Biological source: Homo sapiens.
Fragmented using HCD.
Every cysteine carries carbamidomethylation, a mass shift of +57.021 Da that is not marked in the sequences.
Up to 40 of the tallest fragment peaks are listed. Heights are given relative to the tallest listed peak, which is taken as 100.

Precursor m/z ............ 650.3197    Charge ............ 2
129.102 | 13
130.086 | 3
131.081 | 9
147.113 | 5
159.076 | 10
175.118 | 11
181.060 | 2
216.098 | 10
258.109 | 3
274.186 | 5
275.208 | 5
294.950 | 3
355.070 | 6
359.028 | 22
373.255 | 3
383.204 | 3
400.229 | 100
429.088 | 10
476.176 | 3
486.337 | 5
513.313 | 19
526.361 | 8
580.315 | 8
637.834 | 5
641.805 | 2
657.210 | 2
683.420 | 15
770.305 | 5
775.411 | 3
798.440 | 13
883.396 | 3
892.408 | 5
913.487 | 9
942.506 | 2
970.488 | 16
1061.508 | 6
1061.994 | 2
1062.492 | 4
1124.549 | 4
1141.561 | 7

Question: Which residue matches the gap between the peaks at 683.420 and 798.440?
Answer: Delta = 115.020; match: aspartate (D) (residue mass 115.027).

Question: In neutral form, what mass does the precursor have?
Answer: Subtract 1.00728 from the m/z and multiply the result by 2: 1298.625 Da.

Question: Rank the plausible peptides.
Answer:
  SAGNGDDGLIPQR (99%)

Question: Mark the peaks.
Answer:
131.081: a2
159.076: b2
175.118: y1
216.098: b3
383.204: y3-NH3
400.229: y3
513.313: y4
641.805: prec-NH3^2
657.210: b8-NH3
683.420: y6
770.305: b9-NH3
798.440: y7
913.487: y8
970.488: y9
1124.549: y11-NH3
1141.561: y11

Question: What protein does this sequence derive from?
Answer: POTE ankyrin domain family member B2 (POTEB2, H3BUK9), residues 401 to 413 (not unique: other genes encoding it, 4).

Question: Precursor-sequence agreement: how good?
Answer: The error is +2.6 ppm relative to the theoretical m/z of 650.3180.

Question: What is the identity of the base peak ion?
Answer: The signal at m/z 400.229 is annotated y3: the last 3 residues (PQR), charge 1+.

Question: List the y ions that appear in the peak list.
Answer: y1, y3, y4, y6, y7, y8, y9 and y11.